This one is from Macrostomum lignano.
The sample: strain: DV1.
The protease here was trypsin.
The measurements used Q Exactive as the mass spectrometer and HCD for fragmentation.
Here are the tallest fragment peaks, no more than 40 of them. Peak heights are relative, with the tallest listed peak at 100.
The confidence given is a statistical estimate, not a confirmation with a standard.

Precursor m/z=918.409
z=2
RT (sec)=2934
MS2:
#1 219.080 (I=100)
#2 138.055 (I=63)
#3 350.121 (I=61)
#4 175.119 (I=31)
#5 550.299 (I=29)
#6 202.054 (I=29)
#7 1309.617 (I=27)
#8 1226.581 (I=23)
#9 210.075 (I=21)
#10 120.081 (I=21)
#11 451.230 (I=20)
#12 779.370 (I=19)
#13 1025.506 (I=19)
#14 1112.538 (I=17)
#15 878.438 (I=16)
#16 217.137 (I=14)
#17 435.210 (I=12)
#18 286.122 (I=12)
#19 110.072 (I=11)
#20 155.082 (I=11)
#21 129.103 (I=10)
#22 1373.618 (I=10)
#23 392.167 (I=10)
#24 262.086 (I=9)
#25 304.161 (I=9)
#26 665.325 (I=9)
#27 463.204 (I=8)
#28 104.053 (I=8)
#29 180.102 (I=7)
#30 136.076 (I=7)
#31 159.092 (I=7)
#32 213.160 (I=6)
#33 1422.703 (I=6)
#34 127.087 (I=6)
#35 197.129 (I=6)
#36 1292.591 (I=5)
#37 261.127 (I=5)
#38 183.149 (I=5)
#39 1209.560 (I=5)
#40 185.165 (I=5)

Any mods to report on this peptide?
Yes. Reportable: oxidation on M2 and oxidation on M5.

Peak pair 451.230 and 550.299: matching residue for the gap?
The distance between the peaks is 99.069, which fits the residue mass of valine (V), 99.068.

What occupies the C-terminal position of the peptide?
Arginine [R].

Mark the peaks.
{"175.119": "y1", "304.161": "y2", "451.230": "y3", "550.299": "y4", "665.325": "y5", "779.370": "y6", "878.438": "y7", "1025.506": "y8", "1112.538": "y9", "1226.581": "y10", "1373.618": "y11", "219.080": "b2", "350.121": "b3", "463.204": "b4", "1209.560": "y10-17", "1309.617": "y11-64", "1422.703": "y12-64", "155.082": "b2-64", "286.122": "b3-64", "435.210": "a4", "261.127": "int(IM[Oxidation])", "262.086": "int(M[Oxidation]N)", "392.167": "int(M[Oxidation]MI)", "104.053": "imm. M", "120.081": "imm. F"}

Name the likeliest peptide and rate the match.
AM[Oxidation]MIM[Oxidation]NSFVNDVFER 99%

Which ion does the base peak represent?
The signal at m/z 219.080 is annotated b2: the first 2 residues (AM), charge 1+.

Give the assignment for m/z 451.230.
m/z 451.230 is identified as y3, representing the last 3 residues (FER), charge 1+.

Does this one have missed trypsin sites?
It has none.

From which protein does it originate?
Histone H2B (A0A1I8IDS8), residues 273 to 287 (not unique: other genes encoding it, 7).